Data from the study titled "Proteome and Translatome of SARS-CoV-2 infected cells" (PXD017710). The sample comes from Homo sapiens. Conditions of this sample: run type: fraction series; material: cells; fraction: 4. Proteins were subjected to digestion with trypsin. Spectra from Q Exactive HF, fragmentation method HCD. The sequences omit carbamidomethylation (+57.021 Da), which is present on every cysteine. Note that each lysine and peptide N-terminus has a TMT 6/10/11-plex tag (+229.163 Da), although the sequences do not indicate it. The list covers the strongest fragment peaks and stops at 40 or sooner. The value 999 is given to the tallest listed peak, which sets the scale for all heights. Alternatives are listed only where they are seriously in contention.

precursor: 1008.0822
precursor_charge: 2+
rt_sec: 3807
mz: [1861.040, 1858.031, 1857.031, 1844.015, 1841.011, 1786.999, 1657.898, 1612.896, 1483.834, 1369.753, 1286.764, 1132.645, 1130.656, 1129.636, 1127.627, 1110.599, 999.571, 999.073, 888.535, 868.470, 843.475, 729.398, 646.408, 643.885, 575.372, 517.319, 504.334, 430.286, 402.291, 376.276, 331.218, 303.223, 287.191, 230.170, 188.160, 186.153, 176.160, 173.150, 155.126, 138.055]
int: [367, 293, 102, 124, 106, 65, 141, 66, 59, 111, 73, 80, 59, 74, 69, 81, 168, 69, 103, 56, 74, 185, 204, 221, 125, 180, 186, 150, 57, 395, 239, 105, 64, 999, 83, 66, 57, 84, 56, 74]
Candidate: TVSPDRLELEAAQK [0.99]
Modifications: only the fixed ones
Share of listed intensity explained: 65%
Bond coverage: 10 of 13
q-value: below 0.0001
Source protein: Importin subunit beta-1 (KPNB1, Q14974)
Order not shown by the fragments: P4-D5, L7-E8, L9-E10
Annotation: whole tag (230.170); a(1) (303.223); b(1) (331.218); y(1) (376.276); a(2) (402.291); b(2) (430.286); y(2) (504.334); b(3) (517.319); y(3) (575.372); y(9)^2+ (643.885); y(4) (646.408); b(5) (729.398); b(6)-17 (868.470); y(6) (888.535); parent-18^2+ (999.073); parent-17^2+ (999.571); b(8)-17 (1110.599); b(8) (1127.627); y(8) (1130.656); y(9) (1286.764); b(10) (1369.753)